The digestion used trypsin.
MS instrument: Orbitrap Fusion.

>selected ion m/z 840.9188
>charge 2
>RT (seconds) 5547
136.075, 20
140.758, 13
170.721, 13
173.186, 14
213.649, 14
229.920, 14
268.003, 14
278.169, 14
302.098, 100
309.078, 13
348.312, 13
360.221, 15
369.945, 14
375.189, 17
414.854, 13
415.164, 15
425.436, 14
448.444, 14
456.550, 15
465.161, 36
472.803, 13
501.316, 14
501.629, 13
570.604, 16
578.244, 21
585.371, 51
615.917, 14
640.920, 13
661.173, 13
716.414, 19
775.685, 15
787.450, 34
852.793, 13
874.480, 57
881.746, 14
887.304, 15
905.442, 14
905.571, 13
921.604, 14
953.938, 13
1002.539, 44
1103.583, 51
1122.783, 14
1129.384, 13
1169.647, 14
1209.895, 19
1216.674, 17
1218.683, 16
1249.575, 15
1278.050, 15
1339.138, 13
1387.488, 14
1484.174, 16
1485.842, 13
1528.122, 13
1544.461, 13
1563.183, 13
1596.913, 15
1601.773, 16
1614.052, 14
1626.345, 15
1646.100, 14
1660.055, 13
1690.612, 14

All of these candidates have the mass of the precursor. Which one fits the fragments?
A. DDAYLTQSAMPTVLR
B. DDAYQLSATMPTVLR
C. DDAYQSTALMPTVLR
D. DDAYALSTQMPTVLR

Candidate A, DDAYLTQSAMPTVLR.

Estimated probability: 0.99
Peak annotations: y5 (585.371); y6 +M (716.414); y7 +A (787.450); y8 +S (874.480); y9 +Q (1002.539); y10 +T (1103.583); y11 +L (1216.674); b3 +DDA (302.098); b4 +Y (465.161); b5 +L (578.244); immonium Y (136.075)